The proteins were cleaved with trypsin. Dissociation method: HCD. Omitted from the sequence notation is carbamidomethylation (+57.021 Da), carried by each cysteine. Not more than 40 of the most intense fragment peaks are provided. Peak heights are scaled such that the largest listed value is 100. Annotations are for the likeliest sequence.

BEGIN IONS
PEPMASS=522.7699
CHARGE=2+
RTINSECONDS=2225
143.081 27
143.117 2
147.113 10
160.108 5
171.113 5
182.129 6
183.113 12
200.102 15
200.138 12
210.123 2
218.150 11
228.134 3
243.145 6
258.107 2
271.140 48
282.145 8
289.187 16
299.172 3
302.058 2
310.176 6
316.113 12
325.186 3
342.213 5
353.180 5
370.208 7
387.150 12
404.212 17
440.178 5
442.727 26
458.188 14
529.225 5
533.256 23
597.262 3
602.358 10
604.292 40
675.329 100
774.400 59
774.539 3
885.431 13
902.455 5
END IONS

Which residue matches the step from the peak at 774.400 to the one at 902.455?
That is a gap of 128.055, so it matches glutamine (Q) (residue mass 128.059).

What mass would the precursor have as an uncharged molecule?
First m/z − 1.00728, then × 2: 1043.525 Da.

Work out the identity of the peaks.
675.329 y7, 774.400 y8, 271.140 b3, 604.292 y6, 143.081 b2, 442.727 y9-H2O++, 533.256 y5, 404.212 y4, 289.187 y3, 200.102 int. AQ, 885.431 y9-NH3, 387.150 int. AAED, 316.113 int. AED, 200.138 y2-H2O, 218.150 y2, 147.113 y1, 370.208 b4, 243.145 a3, 902.455 y9, 353.180 b4-NH3, 171.113 int. VA, 342.213 a4, 228.134 int. QV, 299.172 int. AQV, 258.107 int. DAA, 143.117 int. VA-CO

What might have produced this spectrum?
AAQVAAEDAAK
Estimated confidence: 99%
Other contenders: none found

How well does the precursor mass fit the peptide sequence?
With a calculated m/z of 522.7696, the error comes to +0.5 ppm.

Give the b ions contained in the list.
b2, b3 and b4.

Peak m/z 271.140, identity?
m/z 271.140 is labelled b3, which refers to the first 3 residues (AAQ), charge 1+.